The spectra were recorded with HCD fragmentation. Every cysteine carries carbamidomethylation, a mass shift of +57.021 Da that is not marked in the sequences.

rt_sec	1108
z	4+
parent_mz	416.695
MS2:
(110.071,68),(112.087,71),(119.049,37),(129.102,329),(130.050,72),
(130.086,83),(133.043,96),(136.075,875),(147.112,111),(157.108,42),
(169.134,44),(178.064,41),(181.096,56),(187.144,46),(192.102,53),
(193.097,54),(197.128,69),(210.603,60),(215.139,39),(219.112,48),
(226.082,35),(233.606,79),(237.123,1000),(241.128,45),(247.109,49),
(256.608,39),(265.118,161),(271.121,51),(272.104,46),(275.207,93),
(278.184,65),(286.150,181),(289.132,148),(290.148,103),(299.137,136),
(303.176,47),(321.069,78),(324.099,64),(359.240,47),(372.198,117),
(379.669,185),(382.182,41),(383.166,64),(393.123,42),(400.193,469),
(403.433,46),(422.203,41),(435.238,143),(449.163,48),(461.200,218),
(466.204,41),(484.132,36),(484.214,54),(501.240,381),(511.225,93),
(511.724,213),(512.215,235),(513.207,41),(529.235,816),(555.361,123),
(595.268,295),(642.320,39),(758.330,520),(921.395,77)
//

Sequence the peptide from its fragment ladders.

Converting the precursor at m/z 416.695 (4+) to neutral mass gives 1662.751 Da.

y series | from C-terminus | start H2O + H+ (19.018):
y1 147.112: +128.094 = K
y2 275.207: +128.095 = K
y3 435.238: +160.031 = C(+57.02)
y4 595.268: +160.030 = C(+57.02)
y5 758.330: +163.062 = Y
y6 921.395: +163.065 = Y
Subtract the last y ion from the whole peptide (MH+): 742.36 = a gap, left open

b ions read from the N-terminal end; the starting point is a proton (1.007):
b2 286.150: +285.143 = a gap (could be E + R, or V + W, in either order)
b3 400.193: +114.043 = N
b4 529.235: +129.042 = E
b5 642.320: +113.085 = L/I

b 642.320 plus y 921.395 differs from the neutral mass plus two protons by 101.05 = T

Sequence with mass gaps: (285.143 Da)NELTYYCCKK. Read L as L or I.

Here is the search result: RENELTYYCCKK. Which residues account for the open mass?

- RE: calculated 285.144, observed 285.143
Calculated mass 1662.749 Da; observed 1662.751 Da.

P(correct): 99%
What each peak is: 136.08 (immonium Y), 529.24 (b4), 758.33 (y5), 400.19 (b3), 501.24 (a4), 129.10 (y1-H2O), 595.27 (y4), 461.20 (y6(2+)), 511.72 (y7(2+)), 379.67 (y5(2+)), 286.15 (b2), 265.12 (b4(2+)), 289.13 (int CK), 435.24 (y3), 372.20 (a3), 147.11 (y1), 133.04 (immonium C(cam)), 511.23 (b4-H2O), 275.21 (y2), 130.09 (y1-NH3), 321.07 (int CC), 921.40 (y6), 112.09 (immonium R-NH3), 197.13 (int LT-H2O), 383.17 (b3-NH3), 324.10 (int YC), 449.16 (int CCK), 187.14 (int LT-CO), 382.18 (b3-H2O), 642.32 (b5), 215.14 (int LT), 256.61 (b4-NH3(2+)), 484.13 (int YCC)